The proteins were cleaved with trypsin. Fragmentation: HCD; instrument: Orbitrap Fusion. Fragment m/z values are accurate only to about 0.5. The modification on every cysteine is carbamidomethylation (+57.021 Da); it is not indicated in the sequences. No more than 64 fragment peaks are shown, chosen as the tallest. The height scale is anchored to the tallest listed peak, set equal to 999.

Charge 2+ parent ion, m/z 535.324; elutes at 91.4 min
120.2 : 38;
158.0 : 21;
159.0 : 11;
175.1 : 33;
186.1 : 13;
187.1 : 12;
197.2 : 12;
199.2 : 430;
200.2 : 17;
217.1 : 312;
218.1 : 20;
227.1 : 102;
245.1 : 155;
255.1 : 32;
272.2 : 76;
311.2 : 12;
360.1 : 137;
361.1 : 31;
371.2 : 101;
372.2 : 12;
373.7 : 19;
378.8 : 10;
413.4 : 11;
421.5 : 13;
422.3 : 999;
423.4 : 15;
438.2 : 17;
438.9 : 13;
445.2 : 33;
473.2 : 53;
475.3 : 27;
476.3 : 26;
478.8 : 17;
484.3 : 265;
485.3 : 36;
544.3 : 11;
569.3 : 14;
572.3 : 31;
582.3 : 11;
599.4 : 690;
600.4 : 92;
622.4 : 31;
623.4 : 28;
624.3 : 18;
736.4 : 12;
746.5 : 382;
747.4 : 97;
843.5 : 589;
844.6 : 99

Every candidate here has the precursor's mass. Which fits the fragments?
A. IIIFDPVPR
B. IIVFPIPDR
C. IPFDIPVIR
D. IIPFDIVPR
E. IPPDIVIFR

D (IIPFDIVPR). Matched b and y fragment ions: 7 for A, 6 for B, 4 for C, 11 for D and 3 for E.

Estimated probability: 0.99
Ion assignments: 422.3 y7 2+; 599.4 y5; 843.5 y7; 199.2 a2; 746.5 y6; 484.3 y4; 227.1 b2; 371.2 y3; 844.6 y7 isotope; 747.4 y6 isotope; 600.4 y5 isotope; 272.2 y2; 120.2 Imm-F; 485.3 y4 isotope; 175.1 y1; 255.1 y2-NH3; 158.0 y1-NH3; 372.2 y3 isotope